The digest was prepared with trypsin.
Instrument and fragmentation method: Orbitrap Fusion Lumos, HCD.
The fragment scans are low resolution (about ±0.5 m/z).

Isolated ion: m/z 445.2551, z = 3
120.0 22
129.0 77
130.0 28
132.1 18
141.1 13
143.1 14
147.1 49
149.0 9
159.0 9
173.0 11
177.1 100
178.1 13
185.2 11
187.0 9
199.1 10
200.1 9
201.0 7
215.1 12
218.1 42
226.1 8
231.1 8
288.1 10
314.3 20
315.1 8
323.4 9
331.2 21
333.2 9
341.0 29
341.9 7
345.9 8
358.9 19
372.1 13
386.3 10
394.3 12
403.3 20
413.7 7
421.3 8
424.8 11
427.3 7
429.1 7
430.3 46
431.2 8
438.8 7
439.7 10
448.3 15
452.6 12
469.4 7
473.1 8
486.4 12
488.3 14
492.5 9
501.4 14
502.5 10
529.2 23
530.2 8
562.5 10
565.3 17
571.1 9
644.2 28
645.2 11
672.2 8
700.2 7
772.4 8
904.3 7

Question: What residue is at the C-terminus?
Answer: Lysine (K).

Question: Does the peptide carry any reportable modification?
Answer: Yes, it is modified: carbamidomethylation on the N-terminus.

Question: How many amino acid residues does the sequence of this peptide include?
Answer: Number of residues: 11.

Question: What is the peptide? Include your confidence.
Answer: (cam)-FKDNKDVVIAK (high)

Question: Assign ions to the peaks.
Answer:
147.1 → y1+
218.1 → y2+
331.2 → y3+
430.3 → y4+
772.4 → y7+
501.4 → y9++
565.3 → y10++
333.2 → b2+
448.3 → b3+
345.9 → b5++
403.3 → b6++
129.0 → y1-H2O+
394.3 → b6-H2O++
177.1 → a1+
120.0 → F immonium